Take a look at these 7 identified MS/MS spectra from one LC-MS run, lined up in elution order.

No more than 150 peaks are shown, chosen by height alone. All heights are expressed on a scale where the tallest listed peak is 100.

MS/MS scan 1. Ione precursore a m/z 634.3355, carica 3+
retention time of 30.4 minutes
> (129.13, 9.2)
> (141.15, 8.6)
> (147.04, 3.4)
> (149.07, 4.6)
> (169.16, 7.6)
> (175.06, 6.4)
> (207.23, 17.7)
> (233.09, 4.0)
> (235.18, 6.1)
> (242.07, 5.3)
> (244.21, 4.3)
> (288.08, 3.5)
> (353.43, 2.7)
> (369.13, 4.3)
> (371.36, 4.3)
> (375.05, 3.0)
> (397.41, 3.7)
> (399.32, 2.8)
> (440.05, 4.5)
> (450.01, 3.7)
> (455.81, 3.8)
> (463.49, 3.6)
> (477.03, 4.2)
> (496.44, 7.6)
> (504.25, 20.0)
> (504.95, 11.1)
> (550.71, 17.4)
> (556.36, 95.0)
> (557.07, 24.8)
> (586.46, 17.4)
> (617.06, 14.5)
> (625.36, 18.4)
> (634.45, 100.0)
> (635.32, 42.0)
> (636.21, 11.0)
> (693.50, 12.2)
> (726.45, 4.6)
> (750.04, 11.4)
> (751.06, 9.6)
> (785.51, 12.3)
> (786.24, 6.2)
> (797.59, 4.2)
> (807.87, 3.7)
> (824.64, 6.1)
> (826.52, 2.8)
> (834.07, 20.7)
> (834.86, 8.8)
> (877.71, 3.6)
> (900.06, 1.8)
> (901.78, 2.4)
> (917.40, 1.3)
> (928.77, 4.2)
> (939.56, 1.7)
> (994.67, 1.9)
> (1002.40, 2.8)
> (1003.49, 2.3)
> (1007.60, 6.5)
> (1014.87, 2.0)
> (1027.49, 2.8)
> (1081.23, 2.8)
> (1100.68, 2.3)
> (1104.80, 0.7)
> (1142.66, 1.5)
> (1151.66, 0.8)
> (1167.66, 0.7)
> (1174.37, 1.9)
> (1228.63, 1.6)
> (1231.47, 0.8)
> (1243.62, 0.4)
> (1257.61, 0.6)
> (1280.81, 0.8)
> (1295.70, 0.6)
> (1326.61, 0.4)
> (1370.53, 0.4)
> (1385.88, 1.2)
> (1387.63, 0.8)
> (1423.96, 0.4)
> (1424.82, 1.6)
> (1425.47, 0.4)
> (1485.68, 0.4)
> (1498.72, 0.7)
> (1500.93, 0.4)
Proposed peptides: {"FSPALDVASDNHFKKPK": "confident, 99%"}
Elemental formula: C87H133N23O25 | Theoretical neutral mass: 1899.9843 Da | Explained intensity: 34% | Neutral mass: 1899.985 Da | Order not fixed by the main ion series: F1-S2, D6-V7, S9-D10, N11-K15
Fragment matches: 147.04 y1, 244.21 y2, 450.01 y7++, 1100.68 y9, 586.46 y10++, 693.50 y12++, 750.04 y13++, 785.51 y14++, 834.07 y15++, 556.36 y15+++, 235.18 b2, 129.13 y1-H2O, 207.23 a2, 504.95 b14-H2O+++ or b14-NH3+++

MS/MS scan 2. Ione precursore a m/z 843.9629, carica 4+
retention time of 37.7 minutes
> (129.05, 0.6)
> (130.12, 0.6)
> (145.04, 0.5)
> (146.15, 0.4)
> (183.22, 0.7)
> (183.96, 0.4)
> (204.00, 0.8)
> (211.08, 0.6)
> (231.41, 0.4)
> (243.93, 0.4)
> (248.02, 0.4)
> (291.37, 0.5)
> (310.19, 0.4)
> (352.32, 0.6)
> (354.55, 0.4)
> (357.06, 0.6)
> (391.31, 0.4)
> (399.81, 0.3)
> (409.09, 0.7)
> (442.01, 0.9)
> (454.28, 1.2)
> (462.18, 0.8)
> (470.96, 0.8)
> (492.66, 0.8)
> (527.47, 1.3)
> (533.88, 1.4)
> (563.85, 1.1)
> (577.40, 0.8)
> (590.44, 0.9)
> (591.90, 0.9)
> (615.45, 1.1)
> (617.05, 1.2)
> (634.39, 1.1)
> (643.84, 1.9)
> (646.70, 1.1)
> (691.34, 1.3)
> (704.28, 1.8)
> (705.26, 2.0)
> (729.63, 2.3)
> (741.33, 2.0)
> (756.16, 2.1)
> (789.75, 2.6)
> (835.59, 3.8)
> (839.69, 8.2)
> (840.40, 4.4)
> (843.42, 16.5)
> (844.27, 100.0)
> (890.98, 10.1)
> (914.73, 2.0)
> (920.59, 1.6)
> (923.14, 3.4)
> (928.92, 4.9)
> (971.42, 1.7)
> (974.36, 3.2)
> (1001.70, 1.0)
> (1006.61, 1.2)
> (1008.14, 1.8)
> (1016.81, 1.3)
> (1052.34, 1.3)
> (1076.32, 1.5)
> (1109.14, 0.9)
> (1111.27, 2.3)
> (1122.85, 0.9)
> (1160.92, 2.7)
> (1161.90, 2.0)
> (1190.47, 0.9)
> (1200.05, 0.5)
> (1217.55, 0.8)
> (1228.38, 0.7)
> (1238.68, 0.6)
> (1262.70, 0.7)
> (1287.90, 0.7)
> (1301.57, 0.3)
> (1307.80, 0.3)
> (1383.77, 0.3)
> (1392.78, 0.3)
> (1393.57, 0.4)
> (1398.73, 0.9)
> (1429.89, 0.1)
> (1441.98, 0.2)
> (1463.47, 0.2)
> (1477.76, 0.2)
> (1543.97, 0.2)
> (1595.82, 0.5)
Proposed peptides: {"FADQKNPPNQSSNERPPSLLVIETKKPPLK": "probable, 90%"}
Elemental formula: C150H246N42O46 | Theoretical neutral mass: 3371.8201 Da | Explained intensity: 18% | Neutral mass: 3371.822 Da | Order not fixed by the main ion series: F1-A2, D3-Q4, P7-L20, E23-K26, P28-K30
Fragment matches: 357.06 y3, 454.28 y4, 470.96 y8++, 527.47 y9++, 890.98 y24+++, 928.92 y25+++, 971.42 y26+++, 1052.34 y28+++, 462.18 b4, 590.44 b5, 704.28 b6, 1111.27 b20++, 741.33 b20+++, 1160.92 b21++, 129.05 y1-H2O, 839.69 precursor-H2O++++

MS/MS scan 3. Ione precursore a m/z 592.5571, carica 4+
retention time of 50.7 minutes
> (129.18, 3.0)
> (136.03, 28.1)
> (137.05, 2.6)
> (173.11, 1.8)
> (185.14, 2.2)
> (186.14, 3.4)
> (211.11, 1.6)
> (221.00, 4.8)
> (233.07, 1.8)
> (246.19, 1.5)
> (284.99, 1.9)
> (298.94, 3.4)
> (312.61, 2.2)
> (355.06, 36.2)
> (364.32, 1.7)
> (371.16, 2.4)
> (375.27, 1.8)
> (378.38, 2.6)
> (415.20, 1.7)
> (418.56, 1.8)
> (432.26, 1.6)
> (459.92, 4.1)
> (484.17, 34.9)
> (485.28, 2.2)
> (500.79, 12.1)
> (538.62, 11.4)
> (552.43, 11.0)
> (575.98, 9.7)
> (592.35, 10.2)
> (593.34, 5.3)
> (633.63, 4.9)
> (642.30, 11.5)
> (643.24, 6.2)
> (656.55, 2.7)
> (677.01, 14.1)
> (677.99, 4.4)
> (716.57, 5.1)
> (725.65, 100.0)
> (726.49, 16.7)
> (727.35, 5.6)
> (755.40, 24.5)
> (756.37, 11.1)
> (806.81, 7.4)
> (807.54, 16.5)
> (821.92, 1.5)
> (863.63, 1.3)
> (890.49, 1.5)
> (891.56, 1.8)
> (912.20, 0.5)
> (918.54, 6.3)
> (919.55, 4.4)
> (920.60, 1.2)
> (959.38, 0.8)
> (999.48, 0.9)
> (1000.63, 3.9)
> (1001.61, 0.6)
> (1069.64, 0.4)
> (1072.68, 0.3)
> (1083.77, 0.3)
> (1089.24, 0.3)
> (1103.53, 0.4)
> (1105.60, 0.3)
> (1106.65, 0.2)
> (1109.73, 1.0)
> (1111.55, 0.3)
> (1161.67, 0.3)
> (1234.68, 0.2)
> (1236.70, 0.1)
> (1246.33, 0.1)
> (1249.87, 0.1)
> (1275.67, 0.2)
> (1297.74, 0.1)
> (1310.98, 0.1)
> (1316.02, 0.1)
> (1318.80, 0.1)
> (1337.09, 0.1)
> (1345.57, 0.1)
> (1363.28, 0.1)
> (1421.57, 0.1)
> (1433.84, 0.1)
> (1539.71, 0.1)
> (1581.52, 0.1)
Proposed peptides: {"ERPTSAIYPSDSFRQSLLGSR": "confident, 99%"}
Elemental formula: C102H163N31O34 | Theoretical neutral mass: 2366.1979 Da | Explained intensity: 68% | Neutral mass: 2366.199 Da | Order not fixed by the main ion series: E1-A6, S12-R21
Fragment matches: 575.98 y10++, 633.63 y11++, 677.01 y12++, 725.65 y13++, 806.81 y14++, 538.62 y14+++, 642.30 b6, 755.40 b7, 918.54 b8, 459.92 b8++, 716.57 y13-H2O++, 355.06 a3, 484.17 b4 or y13+++, 136.03 imm(Y), 643.24 b6 isotope, 756.37 b7 isotope, 919.55 b8 isotope

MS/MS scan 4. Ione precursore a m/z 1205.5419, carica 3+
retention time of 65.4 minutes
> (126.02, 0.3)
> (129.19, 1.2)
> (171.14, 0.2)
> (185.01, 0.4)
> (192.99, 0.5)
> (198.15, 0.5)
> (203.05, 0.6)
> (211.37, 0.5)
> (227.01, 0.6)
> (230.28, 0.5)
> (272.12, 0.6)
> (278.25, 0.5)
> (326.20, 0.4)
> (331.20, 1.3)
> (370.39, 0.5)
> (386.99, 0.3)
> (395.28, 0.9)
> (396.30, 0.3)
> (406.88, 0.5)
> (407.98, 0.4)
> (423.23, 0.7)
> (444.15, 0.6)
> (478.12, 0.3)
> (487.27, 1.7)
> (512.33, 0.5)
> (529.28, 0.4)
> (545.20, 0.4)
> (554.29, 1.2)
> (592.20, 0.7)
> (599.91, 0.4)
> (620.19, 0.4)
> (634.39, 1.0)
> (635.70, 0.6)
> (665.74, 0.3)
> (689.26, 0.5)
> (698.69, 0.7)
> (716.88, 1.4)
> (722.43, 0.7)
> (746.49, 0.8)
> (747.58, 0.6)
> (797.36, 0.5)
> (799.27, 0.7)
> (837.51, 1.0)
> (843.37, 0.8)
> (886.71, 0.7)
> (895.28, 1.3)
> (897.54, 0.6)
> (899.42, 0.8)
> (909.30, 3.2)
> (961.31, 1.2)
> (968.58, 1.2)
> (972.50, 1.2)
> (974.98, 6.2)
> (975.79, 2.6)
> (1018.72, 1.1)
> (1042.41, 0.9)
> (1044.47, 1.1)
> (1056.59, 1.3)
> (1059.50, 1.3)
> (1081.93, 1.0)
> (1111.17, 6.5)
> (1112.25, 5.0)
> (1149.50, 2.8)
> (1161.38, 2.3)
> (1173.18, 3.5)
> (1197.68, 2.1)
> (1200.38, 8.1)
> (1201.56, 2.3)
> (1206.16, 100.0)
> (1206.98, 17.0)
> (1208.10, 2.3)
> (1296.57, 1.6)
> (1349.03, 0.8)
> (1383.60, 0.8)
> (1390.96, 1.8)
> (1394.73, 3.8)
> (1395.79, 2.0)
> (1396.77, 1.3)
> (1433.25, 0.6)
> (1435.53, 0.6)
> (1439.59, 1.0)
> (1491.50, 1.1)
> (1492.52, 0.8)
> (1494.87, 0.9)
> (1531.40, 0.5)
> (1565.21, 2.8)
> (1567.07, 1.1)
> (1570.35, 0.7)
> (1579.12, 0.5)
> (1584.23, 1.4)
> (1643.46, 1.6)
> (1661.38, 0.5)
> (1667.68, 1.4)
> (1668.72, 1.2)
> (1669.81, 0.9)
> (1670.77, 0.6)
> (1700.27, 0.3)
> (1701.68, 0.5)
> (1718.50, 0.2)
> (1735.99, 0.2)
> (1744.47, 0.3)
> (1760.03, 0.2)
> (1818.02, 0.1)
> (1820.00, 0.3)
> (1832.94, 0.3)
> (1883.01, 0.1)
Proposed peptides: {"KSDGVFSDTSSAIVPSTHMPDANPEFSSGEMQMK": "confident, 99%"}
Elemental formula: C152H236N40O56S3 | Theoretical neutral mass: 3613.6011 Da | Explained intensity: 15% | Neutral mass: 3613.604 Da | Order not fixed by the main ion series: K1-S2, G4-V5, S7-S10, S11-A12, I13-V14, P20-N23, P24-E25, S27-Q32, M33-K34
Fragment matches: 278.25 y2, 897.54 y8, 1044.47 y9, 635.70 y11++, 1667.68 y15, 968.58 y17++, 1018.72 y18++, 1111.17 y20++, 1296.57 y24++, 1700.27 y32++, 331.20 b3, 487.27 b5, 634.39 b6, 592.20 b12++, 1394.73 b14, 746.49 b15++, 909.30 b18++, 1173.18 b23++, 129.19 y1-H2O, 198.15 b2-H2O, 1395.79 b14 isotope, 1668.72 y15 isotope

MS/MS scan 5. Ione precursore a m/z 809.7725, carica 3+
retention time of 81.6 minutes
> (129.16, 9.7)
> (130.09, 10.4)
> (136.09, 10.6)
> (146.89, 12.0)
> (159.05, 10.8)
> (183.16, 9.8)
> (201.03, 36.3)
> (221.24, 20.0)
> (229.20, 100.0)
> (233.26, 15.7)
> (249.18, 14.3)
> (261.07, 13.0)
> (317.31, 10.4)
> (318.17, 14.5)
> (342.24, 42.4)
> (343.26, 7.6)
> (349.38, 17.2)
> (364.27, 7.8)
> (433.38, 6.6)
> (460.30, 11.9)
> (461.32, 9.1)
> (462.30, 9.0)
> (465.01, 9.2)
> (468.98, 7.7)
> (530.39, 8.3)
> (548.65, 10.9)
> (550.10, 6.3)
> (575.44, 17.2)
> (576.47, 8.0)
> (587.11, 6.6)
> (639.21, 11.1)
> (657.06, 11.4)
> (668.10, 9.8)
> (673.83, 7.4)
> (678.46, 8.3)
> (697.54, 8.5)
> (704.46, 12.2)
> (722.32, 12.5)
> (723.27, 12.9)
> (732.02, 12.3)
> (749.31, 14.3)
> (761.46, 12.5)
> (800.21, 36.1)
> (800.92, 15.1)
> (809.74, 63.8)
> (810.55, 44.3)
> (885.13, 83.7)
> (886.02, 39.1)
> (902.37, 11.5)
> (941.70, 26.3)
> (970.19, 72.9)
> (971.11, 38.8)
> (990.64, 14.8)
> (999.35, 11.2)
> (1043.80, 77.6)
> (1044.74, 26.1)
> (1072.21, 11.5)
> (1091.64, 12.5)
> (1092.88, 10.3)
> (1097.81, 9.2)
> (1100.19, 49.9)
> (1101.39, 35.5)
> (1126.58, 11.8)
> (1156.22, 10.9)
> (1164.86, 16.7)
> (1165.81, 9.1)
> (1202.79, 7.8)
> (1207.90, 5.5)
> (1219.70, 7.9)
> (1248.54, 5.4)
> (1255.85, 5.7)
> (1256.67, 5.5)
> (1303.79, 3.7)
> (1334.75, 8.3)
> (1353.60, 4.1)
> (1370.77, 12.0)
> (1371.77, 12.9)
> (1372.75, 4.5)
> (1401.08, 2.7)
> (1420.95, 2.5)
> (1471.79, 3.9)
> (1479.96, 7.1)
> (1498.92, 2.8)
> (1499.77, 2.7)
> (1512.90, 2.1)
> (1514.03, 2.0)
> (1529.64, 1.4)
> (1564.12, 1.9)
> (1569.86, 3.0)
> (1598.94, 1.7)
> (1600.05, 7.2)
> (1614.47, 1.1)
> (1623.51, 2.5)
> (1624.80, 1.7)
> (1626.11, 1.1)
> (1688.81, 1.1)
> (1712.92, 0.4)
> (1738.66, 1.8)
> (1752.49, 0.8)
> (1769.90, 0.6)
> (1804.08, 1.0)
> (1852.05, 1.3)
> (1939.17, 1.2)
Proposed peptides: {"VELFGLGITYDQASTKELITTK": "confident, 99%"}
Elemental formula: C110H179N25O36 | Theoretical neutral mass: 2426.2945 Da | Explained intensity: 47% | Neutral mass: 2426.296 Da | Order not fixed by the main ion series: G7-I8, A13-K16, T20-K22
Fragment matches: 349.38 y3, 575.44 y5, 704.46 y6, 1091.64 y10, 1219.70 y11, 1334.75 y12, 668.10 y12++, 749.31 y13++, 1598.94 y14, 800.21 y14++, 885.13 y16++, 941.70 y17++, 1939.17 y18, 970.19 y18++, 1043.80 y19++, 1100.19 y20++, 1164.86 y21++, 229.20 b2, 342.24 b3, 129.16 y1-H2O, 130.09 y1-NH3, 1202.79 y11-NH3, 1479.96 y13-H2O, 201.03 a2, 136.09 imm(Y), 576.47 y5 isotope

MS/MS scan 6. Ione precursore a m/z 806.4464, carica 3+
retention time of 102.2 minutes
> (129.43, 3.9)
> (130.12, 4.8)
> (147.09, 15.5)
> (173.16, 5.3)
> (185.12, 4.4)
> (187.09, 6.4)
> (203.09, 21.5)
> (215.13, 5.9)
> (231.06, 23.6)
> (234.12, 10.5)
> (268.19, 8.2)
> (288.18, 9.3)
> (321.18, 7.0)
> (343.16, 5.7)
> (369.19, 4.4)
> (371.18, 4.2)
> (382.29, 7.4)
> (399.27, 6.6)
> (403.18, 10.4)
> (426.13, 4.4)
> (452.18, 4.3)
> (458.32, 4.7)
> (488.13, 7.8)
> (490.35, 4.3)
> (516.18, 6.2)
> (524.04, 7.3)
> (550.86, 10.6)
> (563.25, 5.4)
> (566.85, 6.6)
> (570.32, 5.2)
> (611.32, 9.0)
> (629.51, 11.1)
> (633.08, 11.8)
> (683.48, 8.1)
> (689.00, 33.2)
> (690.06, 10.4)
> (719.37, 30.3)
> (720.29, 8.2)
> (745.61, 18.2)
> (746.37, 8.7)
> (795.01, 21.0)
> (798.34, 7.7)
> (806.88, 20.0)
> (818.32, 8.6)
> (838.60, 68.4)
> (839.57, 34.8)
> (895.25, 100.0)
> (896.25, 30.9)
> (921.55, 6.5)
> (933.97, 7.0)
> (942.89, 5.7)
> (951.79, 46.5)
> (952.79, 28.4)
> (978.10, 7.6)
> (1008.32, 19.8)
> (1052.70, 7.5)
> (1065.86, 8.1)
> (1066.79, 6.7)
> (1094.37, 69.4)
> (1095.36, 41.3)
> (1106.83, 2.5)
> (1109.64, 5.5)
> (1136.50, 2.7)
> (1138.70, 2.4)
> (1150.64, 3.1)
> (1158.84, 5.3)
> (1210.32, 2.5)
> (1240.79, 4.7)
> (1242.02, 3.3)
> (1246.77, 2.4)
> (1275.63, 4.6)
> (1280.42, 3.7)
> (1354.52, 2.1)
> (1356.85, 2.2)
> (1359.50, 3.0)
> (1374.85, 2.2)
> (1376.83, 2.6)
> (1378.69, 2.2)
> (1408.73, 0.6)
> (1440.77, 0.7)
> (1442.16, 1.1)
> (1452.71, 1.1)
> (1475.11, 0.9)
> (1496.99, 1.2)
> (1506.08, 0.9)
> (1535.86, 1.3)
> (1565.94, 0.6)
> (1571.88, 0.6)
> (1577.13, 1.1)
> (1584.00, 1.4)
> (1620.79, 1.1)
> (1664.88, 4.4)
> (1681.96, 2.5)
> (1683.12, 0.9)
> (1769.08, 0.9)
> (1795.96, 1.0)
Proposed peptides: {"TEGDLLLSVLLYGQPVRGSPFR": "confident, 99%"}
Elemental formula: C110H177N29O32 | Theoretical neutral mass: 2416.3114 Da | Explained intensity: 56% | Neutral mass: 2416.317 Da | Order not fixed by the main ion series: L11-Y12, G18-R22
Fragment matches: 563.25 y5, 719.37 y6, 818.32 y7, 458.32 y8++, 550.86 y10++, 1376.83 y12, 689.00 y12++, 745.61 y13++, 795.01 y14++, 838.60 y15++, 895.25 y16++, 951.79 y17++, 1008.32 y18++, 1065.86 y19++, 1094.37 y20++, 1158.84 y21++, 231.06 b2, 288.18 b3, 403.18 b4, 516.18 b5, 629.51 b6, 1374.85 b13, 611.32 b6-H2O, 1356.85 b13-H2O, 1681.96 b16-NH3, 203.09 a2, 720.29 y6 isotope, 1683.12 b16-NH3 isotope

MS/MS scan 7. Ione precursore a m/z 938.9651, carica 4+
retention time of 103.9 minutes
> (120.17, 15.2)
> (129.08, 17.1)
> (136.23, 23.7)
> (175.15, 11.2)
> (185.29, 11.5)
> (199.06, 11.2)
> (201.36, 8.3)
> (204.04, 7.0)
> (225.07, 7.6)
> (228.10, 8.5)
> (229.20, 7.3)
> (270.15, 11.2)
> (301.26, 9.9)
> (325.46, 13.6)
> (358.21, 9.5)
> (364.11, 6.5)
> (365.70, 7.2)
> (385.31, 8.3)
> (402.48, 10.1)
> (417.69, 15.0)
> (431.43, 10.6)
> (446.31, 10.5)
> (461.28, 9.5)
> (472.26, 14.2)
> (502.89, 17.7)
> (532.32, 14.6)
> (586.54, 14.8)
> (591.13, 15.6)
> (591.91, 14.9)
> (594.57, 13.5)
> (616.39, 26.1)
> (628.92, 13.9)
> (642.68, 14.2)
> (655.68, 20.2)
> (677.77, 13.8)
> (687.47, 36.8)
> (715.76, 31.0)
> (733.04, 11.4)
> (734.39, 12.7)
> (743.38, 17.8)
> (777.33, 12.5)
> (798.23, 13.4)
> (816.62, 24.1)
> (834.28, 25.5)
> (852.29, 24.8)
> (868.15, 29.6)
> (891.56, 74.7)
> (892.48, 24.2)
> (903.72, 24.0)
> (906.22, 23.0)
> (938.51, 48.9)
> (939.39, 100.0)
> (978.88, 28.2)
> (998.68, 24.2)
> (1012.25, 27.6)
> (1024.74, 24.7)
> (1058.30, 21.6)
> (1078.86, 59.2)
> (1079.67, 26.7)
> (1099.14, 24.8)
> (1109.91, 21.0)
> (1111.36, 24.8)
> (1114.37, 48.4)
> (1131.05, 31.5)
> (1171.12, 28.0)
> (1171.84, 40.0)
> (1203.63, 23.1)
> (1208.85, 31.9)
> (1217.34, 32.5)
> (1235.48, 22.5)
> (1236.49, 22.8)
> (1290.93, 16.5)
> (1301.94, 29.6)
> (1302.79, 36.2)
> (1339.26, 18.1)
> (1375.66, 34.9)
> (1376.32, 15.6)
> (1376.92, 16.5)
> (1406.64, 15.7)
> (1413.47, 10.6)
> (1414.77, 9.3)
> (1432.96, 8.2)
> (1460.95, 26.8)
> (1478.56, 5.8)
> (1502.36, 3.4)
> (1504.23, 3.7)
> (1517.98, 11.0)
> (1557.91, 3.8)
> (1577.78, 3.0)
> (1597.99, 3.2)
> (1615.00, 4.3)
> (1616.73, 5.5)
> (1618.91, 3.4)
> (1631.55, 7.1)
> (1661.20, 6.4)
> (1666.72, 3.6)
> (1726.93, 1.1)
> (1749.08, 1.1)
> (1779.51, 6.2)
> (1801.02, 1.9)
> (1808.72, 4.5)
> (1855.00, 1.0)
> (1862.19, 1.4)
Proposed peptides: {"TKEQVMLLIDIELAYMNTNHEDFIGFANAQQR": "confident, 98%"}
Elemental formula: C165H258N44O52S2 | Theoretical neutral mass: 3751.8338 Da | Explained intensity: 29% | Neutral mass: 3751.831 Da | Order not fixed by the main ion series: T1-D10, I11-L13, Y15-N19, H20-D22, G25-F26, N28-A29
Fragment matches: 175.15 y1, 431.43 y3, 616.39 y5, 687.47 y6, 891.56 y8, 446.31 y8++, 502.89 y9++, 1078.86 y18++, 1114.37 y19++, 743.38 y19+++, 1171.84 b10, 1597.99 b14, 1111.36 b19++, 1301.94 b22++, 868.15 b22+++, 586.54 b10++ or b5, 1235.48 y21++ or b21-H2O++, 120.17 imm(F), 136.23 imm(Y), 892.48 y8 isotope

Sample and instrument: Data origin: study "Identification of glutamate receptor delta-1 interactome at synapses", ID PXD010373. The analysed material came from Mus musculus. Recorded for this sample: strain: Swiss; material: brain synaptic membrane fraction; time: postnatal day 15; extract: immunoprecipitation, on-bead tryptic digest. The sample was digested using trypsin. Instrument = Orbitrap Fusion Lumos; fragmentation = HCD. Fragment tolerance: 0.5 m/z.